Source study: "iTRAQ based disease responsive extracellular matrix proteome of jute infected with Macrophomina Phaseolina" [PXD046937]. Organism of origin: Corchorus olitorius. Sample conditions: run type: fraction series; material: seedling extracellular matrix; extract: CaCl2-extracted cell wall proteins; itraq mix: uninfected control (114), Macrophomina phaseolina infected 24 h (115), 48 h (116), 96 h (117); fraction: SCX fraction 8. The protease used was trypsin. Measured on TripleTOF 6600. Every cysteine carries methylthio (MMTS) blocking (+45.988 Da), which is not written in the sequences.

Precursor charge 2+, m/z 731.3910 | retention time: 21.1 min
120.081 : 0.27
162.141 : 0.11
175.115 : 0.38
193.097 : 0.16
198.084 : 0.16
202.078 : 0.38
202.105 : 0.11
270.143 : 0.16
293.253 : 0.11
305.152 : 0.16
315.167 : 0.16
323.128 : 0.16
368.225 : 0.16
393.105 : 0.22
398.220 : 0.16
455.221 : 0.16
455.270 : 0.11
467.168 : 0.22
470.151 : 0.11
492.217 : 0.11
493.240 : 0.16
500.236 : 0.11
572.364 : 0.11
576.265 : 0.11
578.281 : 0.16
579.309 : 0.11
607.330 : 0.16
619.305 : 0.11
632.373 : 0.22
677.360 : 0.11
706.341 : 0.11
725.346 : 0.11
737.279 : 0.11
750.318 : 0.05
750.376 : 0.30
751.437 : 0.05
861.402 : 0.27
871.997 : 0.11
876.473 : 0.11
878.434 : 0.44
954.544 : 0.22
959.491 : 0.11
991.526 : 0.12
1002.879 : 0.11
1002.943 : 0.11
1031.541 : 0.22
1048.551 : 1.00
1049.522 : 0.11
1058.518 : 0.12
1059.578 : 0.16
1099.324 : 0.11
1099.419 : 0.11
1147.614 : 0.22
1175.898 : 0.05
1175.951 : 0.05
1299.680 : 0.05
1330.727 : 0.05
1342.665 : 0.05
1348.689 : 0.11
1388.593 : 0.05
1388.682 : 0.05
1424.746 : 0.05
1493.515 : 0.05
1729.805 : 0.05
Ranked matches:
1. ISNVGLQNSLNFR	0.99
Mods: none; Molecular formula: C63H104N20O20; Share of listed intensity explained: 38%; Cleavages seen: 7 of 12
Ion assignments: 1048.551 is y9, 878.434 is y7, 175.115 is y1, 750.376 is y6, 120.081 is F immonium, 861.402 is y7-NH3, 1031.541 is y9-NH3, 1147.614 is y10, 305.152 is y2-NH3, 315.167 is b3, 991.526 is y8, 1348.689 is y12, 619.305 is y5-NH3, 1330.727 is y12-H2O